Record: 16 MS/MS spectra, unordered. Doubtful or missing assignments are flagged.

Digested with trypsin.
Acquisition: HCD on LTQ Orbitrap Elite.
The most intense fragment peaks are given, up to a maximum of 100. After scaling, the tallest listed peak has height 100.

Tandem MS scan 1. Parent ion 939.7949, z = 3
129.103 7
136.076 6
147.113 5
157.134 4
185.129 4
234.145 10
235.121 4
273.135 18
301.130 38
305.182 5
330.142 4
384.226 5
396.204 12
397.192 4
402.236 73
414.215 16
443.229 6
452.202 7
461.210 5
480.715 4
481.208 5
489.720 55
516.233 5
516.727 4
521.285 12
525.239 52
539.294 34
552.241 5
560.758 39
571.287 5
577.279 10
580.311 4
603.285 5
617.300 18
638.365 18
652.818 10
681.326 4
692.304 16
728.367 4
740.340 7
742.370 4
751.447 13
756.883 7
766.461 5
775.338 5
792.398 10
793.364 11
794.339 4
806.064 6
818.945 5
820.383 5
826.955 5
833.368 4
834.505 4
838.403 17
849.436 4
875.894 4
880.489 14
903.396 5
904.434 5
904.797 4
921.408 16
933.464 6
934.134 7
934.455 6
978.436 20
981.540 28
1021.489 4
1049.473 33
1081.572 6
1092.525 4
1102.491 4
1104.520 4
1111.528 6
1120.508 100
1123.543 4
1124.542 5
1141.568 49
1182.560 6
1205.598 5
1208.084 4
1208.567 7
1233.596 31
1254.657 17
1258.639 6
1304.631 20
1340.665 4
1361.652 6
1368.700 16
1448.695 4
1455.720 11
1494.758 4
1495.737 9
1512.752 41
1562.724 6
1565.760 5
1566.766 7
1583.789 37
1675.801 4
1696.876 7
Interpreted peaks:
129.103	y1-H2O
136.076	imm(Y)
147.113	y1
157.134	int(AI-CO)
185.129	int(AI)
234.145	y2
235.121	int(HP)
273.135	a2
301.130	b2
305.182	y3
330.142	int(AGSN)
384.226	y4-H2O
396.204	b3-H2O
402.236	y4
414.215	b3
452.202	b7-H2O++
461.210	b7++
480.715	b8-H2O++
481.208	b8-NH3++
489.720	b8++
516.233	b9-H2O++
516.727	b9-NH3++
521.285	y5-H2O
525.239	b9++
539.294	y5
552.241	b10-NH3++
560.758	b10++
571.287	y10++
577.279	b4
617.300	b11++
638.365	y6
652.818	b12++
681.326	b13++
692.304	b5
728.367	y13++
751.447	y7
756.883	y14++
775.338	b6-H2O
792.398	y15++
838.403	b16++
880.489	y8
903.396	b7-H2O
921.408	b7
933.464	p-H2O+++
978.436	b8
981.540	y9
1049.473	b9
1102.491	b10-H2O
1120.508	b10
1124.542	y10-NH3
1141.568	y10
1205.598	a11
1208.084	b22++
1233.596	b11
1254.657	y11
1258.639	y24++
1304.631	b12
1361.652	b13
1368.700	y12
1448.695	b14
1455.720	y13
1495.737	y14-NH3
1512.752	y14
1562.724	b15
1566.766	y15-NH3
1583.789	y15
1675.801	b16
1696.876	y16
Top hit: HYIYDTQGAAIAGSNLC(+57.02)TEIVHPASK as its M+1 isotope (very high)
Theoretical neutral mass: 2815.3599 Da; Order not fixed by the main ion series: H1-Y2, T6-Q7

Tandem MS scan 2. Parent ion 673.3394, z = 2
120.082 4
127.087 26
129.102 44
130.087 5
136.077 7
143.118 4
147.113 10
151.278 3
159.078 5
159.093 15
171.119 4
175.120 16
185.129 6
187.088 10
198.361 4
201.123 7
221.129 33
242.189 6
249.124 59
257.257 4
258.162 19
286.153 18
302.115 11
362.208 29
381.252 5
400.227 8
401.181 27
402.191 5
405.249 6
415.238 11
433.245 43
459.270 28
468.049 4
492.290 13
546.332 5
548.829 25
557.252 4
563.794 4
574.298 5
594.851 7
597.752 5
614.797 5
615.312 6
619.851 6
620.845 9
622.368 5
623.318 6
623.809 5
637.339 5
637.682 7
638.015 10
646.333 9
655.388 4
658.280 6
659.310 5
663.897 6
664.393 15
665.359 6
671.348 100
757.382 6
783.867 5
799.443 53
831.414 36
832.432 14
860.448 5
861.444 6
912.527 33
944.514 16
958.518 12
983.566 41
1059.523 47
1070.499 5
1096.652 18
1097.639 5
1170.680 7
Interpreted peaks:
120.082	imm(F)
129.102	y1-H2O
130.087	y1-NH3
147.113	y1
159.093	imm(W)
258.162	a2
286.153	b2
401.181	b3
614.797	y10-NH3++
646.333	y5
831.414	y7
1059.523	y9
1070.499	b9
Top hit: VWDIGQSHFQK as its M+1 isotope (very high)
Theoretical neutral mass: 1343.6622 Da; Order not fixed by the main ion series: V1-W2, G5-Q6, S7-F9

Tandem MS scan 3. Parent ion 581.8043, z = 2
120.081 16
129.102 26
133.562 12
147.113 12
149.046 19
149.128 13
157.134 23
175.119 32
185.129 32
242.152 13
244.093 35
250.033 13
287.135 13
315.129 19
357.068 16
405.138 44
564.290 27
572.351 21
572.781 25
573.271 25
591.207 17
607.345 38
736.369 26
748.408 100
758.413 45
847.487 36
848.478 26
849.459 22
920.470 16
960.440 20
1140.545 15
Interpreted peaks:
120.081	imm(F)
175.119	y1
242.152	int(AAV)
244.093	b3
287.135	a4
315.129	b4
564.290	y4
572.781	p-NH3++
748.408	y6
847.487	y7
Top hit: GDAAVALFNQR as its M+1 isotope (very high)
Theoretical neutral mass: 1160.5938 Da; Order not fixed by the main ion series: G1-A3, A6-L7, F8-Q10

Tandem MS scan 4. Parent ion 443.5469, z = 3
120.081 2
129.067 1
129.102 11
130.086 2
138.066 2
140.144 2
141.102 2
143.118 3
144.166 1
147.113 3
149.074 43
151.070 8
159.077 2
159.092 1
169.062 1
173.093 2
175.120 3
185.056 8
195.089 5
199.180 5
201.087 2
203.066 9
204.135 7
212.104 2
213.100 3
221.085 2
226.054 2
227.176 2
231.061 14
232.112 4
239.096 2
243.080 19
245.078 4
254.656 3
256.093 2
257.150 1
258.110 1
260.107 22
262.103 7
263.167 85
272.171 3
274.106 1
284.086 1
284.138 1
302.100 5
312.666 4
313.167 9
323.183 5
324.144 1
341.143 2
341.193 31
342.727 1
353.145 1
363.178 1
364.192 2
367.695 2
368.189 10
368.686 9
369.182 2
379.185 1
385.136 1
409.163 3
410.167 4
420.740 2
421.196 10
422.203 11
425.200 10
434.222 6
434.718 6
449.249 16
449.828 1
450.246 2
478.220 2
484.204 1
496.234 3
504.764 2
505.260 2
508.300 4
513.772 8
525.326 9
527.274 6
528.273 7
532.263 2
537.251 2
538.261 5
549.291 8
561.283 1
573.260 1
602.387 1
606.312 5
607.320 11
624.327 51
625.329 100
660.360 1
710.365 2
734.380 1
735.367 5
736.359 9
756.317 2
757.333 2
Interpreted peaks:
175.120	y1
203.066	a2
231.061	b2
254.656	y4-NH3++
258.110	int(AEG)
263.167	y4++
272.171	y2
274.106	a3
284.086	b3-H2O
302.100	b3
364.192	y6++
420.740	y7++
449.249	y8++
504.764	y9-H2O++
505.260	y9-NH3++
508.300	y4-NH3
513.772	y9++
525.326	y4
549.291	y10++
710.365	y6-NH3
Top hit: DDAEGLSDPRPR as its M+1 isotope (very high)
Theoretical neutral mass: 1326.6164 Da; Order not fixed by the main ion series: S7-D8, P9-R10

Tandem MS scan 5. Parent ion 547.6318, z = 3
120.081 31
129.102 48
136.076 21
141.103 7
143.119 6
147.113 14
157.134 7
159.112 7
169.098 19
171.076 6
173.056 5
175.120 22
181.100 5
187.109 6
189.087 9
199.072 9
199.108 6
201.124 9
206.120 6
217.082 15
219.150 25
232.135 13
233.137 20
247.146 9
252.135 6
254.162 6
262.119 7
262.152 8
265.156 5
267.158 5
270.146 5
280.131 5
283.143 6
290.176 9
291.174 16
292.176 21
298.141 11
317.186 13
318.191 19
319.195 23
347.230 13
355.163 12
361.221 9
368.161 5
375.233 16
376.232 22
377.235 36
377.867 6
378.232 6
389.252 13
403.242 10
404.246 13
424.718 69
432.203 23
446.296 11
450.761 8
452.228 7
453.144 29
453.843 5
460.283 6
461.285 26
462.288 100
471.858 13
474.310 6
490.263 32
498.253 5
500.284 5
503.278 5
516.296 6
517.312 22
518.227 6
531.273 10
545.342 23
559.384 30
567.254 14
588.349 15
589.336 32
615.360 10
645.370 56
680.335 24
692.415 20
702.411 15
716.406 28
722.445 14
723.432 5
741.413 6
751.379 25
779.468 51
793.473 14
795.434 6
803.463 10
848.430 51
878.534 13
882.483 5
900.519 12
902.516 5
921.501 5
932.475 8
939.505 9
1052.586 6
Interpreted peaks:
120.081	imm(F)
136.076	imm(Y)
175.120	y1
389.252	y3
500.284	y4-NH3
517.312	y4
588.349	y5
645.370	y6
716.406	y7
932.475	y9
Top hit: VKYFGLSEAGAQTIR as its M+1 isotope (low); or VKYFGLSEAGAQTLR as its M+1 isotope (low)

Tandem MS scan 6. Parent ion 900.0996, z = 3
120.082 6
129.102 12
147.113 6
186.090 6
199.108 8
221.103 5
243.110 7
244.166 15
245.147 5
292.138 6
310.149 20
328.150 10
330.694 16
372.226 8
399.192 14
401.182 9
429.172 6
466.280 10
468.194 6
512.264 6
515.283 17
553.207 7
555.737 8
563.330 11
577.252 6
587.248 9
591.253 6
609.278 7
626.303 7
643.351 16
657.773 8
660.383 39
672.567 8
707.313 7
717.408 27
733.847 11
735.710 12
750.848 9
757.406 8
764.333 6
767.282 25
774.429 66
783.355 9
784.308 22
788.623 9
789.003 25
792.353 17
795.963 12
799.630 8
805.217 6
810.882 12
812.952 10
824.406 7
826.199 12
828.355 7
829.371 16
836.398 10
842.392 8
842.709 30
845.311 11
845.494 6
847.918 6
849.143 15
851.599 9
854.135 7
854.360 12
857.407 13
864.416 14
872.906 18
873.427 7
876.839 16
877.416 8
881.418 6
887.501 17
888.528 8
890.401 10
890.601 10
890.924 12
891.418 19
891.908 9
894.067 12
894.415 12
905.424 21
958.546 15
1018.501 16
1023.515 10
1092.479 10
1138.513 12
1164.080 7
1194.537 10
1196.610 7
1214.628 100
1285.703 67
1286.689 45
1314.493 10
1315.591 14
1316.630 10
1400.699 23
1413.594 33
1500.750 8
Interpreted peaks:
328.150	int(PTE)
330.694	y6++
466.280	y4
553.207	b5
555.737	b11-H2O++
563.330	y5
591.253	b12-H2O++
643.351	y13++
657.773	b13++
660.383	y6
707.313	b14++
717.408	y7
757.406	y8-NH3
774.429	y8
857.407	b18-H3PO4++
887.501	y9
894.415	p-NH3+++
958.546	y10
1285.703	y13
1413.594	b14
Top hit: RS(+79.97)AGTSTGTQTADVPTEALGGPPPPPR (very low); or RSAGTS(+79.97)TGTQTADVPTEALGGPPPPPR (very low); or RSAGT(+79.97)STGTQTADVPTEALGGPPPPPR (very low)

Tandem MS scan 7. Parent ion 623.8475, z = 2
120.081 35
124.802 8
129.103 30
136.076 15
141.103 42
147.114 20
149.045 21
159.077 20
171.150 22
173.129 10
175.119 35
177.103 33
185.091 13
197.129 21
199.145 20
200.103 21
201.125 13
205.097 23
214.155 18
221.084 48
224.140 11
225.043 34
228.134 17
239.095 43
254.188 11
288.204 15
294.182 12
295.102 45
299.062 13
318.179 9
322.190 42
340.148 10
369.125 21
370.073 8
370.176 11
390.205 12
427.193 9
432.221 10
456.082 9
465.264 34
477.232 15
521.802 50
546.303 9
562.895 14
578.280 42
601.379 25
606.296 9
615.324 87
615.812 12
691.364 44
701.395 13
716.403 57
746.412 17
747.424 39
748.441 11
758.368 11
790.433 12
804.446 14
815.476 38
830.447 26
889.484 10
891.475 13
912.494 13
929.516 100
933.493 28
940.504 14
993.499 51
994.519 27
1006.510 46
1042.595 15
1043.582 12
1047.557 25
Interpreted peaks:
120.081	imm(F)
175.119	y1
177.103	a2
205.097	b2
288.204	y2
318.179	b3
432.221	b4
465.264	y7++
521.802	y8++
601.379	y4
615.324	p-NH3++
716.403	y5
815.476	y6
912.494	y7-NH3
929.516	y7
1042.595	y8
Top hit: GFINVDK(+57.02)QLR (moderate)

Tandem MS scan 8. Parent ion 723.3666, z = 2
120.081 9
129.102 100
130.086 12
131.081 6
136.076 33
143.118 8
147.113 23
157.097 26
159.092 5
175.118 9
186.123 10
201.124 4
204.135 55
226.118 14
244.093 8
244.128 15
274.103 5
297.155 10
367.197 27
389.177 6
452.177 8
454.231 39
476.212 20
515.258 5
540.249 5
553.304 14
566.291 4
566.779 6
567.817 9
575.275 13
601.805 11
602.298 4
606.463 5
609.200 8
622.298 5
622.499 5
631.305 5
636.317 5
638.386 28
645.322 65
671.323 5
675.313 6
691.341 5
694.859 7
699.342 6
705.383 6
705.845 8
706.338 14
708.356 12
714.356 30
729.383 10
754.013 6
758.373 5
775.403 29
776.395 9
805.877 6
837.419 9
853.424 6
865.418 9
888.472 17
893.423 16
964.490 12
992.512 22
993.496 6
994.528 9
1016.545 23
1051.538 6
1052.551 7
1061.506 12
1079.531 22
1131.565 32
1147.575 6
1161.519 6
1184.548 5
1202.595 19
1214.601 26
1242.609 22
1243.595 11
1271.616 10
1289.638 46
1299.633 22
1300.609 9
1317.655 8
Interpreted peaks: -
Top hit: unknown

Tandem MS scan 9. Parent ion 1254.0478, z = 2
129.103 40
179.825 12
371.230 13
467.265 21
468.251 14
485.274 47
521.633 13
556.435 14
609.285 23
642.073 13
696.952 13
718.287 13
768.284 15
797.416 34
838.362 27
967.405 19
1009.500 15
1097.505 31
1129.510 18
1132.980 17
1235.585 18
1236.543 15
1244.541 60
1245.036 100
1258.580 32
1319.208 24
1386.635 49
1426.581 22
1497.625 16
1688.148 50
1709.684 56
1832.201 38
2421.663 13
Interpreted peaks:
129.103	y1-H2O
371.230	b3
467.265	b4-H2O
468.251	b4-NH3
485.274	b4
609.285	y5
797.416	b7
838.362	y8
967.405	y9
1009.500	b9
1244.541	p-H2O++
1245.036	p-NH3++
1426.581	y14
1709.684	y17
Top hit: ELKNPTNPDASGEGEEGGDFDEAK as its M+1 isotope (high)
Theoretical neutral mass: 2505.0779 Da; Order not fixed by the main ion series: E1-K3, P5-N7, P8-D9, S11-E15, G17-D19, F20-K24

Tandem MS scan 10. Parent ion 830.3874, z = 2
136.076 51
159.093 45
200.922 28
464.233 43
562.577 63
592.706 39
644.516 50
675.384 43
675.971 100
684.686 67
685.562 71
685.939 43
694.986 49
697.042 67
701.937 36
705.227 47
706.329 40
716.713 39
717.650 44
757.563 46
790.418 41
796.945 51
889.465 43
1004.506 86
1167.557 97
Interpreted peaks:
136.076	imm(Y)
159.093	imm(W)
675.384	y6
790.418	y7
889.465	y8
1004.506	y9
1167.557	y10
Top hit: FTGWYDVDLSDKGR as its M+1 isotope (high)
Theoretical neutral mass: 1657.7736 Da; Order not fixed by the main ion series: F1-W4, L9-R14

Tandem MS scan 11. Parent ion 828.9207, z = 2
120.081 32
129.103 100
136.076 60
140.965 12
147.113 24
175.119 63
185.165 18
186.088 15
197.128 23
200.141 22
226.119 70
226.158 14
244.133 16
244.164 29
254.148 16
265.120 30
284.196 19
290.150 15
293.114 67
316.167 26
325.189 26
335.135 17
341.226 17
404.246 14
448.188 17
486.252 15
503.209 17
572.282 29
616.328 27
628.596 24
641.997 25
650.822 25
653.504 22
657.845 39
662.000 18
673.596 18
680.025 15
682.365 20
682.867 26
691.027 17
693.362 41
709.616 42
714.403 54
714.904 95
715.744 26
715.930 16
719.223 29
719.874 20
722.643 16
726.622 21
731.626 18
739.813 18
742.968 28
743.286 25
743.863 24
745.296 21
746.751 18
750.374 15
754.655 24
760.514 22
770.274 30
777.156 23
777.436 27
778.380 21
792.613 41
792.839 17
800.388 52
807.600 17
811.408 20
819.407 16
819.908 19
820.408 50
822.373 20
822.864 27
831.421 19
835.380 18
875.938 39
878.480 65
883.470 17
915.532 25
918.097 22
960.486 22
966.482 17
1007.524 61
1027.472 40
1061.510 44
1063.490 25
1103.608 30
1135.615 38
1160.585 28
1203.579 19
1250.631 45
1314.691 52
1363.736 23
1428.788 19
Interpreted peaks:
120.081	imm(F)
136.076	imm(Y)
175.119	y1
265.120	a2
290.150	y2
293.114	b2
503.209	b4-H2O
682.365	y12++
682.867	y12++ 13C
750.374	a6
777.436	y7
778.380	b6
819.407	p-H2O++
819.908	p-NH3++
820.408	p-NH3++ 13C
878.480	y8
1007.524	y9
1135.615	y10
1250.631	y11
1363.736	y12
Top hit: YEIDKETGALFVDR as its M+1 isotope (very high)
Theoretical neutral mass: 1654.8203 Da; Order not fixed by the main ion series: Y1-E2, G8-V12

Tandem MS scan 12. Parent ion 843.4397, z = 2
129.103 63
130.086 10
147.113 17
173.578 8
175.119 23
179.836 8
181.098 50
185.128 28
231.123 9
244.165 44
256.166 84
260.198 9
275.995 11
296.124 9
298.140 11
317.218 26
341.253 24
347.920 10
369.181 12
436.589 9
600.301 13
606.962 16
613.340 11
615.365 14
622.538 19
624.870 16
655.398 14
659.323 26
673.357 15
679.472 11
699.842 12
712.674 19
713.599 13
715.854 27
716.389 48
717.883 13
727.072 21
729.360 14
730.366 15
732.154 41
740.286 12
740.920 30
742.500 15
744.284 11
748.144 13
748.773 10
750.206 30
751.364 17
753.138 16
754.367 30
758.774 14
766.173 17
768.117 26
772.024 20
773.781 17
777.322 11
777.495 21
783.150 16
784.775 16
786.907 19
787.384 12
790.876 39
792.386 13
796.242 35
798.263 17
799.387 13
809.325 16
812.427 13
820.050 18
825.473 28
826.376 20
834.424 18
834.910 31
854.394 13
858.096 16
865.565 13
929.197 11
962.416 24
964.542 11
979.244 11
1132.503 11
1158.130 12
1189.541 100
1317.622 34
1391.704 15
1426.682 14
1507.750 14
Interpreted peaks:
129.103	y1-H2O
130.086	y1-NH3
147.113	y1
185.128	b2
256.166	b3
260.198	y2
317.218	y3
659.323	y12++
715.854	y13++
751.364	y14++
786.907	y15++
834.424	p-H2O++
834.910	p-NH3++
1132.503	y10
1189.541	y11
1317.622	y12
1426.682	b14
Top hit: IAALKGDNEDQ(+0.98)NVGIK (low); or IAALKGDN(+0.98)EDQNVGIK (very low); or IAALKGDNEDQN(+0.98)VGIK (very low)

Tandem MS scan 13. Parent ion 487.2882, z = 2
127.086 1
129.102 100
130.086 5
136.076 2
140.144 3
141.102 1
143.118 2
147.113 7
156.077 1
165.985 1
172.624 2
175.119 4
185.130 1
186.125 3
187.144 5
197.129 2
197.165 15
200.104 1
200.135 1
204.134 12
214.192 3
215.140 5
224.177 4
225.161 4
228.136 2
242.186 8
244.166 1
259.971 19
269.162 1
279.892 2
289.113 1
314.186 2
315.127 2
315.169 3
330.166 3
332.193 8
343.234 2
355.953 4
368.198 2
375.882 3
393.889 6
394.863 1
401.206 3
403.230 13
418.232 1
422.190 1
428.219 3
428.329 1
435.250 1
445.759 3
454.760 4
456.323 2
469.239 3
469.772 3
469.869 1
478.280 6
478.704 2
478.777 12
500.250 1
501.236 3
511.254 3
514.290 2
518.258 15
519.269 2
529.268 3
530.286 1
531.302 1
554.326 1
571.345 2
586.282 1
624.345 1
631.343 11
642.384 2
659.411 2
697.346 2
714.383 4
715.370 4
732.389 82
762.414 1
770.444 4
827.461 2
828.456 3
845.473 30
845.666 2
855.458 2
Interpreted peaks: -
Top hit: unassigned

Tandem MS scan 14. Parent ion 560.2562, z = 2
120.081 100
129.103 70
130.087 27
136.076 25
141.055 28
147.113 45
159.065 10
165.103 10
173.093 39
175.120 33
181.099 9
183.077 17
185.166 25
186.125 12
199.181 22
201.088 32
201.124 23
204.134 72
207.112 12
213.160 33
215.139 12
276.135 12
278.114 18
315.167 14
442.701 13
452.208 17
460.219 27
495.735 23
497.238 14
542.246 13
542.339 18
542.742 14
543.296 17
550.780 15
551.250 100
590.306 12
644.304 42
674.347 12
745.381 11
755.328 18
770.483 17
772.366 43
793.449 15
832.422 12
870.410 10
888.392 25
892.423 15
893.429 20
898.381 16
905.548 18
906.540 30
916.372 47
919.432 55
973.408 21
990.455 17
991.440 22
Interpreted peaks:
120.081	imm(F)
129.103	y1-H2O
130.087	y1-NH3
147.113	y1
173.093	a2
183.077	b2-H2O
186.125	y2-H2O
201.088	b2
204.134	y2
276.135	int(FQ)
460.219	y8++
495.735	y9++
497.238	y5
551.250	p-H2O++
644.304	y6
755.328	y7-NH3
772.366	y7
888.392	a8
898.381	b8-H2O
916.372	b8
919.432	y8
973.408	b9
990.455	y9
Top hit: EAFQFAAEGK and a sodium ion in place of a proton (+21.982 Da), position not fixed by the fragments (high)

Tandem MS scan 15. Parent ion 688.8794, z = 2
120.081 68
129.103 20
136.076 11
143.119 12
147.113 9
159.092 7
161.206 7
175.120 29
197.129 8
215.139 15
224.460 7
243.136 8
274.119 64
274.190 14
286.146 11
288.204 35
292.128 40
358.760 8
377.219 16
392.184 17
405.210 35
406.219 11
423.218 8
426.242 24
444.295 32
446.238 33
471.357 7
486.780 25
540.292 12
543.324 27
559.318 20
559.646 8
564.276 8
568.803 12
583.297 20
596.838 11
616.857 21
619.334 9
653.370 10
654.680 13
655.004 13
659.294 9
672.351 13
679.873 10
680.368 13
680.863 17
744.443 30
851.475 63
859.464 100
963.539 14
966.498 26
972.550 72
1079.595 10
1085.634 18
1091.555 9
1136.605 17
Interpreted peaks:
120.081	imm(F)
175.120	y1
274.119	b3-H2O
274.190	y2
292.128	b3
377.219	a4
405.210	b4
444.295	y4
486.780	y8++
543.324	y9++
559.318	y5
616.857	y10++
679.873	p-H2O++
680.368	p-NH3++
680.863	p-NH3++ 13C
744.443	y6
859.464	y7
972.550	y8
1085.634	y9
Top hit: GSFLIDK(+57.02)DGIVR (moderate)

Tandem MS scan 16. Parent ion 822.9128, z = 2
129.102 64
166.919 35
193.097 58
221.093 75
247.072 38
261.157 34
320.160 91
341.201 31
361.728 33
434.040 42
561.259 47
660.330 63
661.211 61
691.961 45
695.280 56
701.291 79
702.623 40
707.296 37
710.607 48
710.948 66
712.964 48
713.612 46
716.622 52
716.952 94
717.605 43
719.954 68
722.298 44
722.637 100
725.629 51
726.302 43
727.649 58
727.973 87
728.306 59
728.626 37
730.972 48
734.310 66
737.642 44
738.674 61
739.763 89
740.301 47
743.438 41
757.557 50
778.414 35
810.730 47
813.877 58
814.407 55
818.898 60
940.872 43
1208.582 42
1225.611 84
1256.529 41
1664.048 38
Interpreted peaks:
129.102	y1-H2O
193.097	a2
221.093	b2
261.157	y2
320.160	b3
561.259	y5
660.330	y6
1208.582	y11-NH3
1225.611	y11
Top hit: GYVVTNNHVVDNANK as its M+1 isotope (high)
Theoretical neutral mass: 1642.8063 Da; Order not fixed by the main ion series: G1-Y2, T5-V9, D11-A13, N14-K15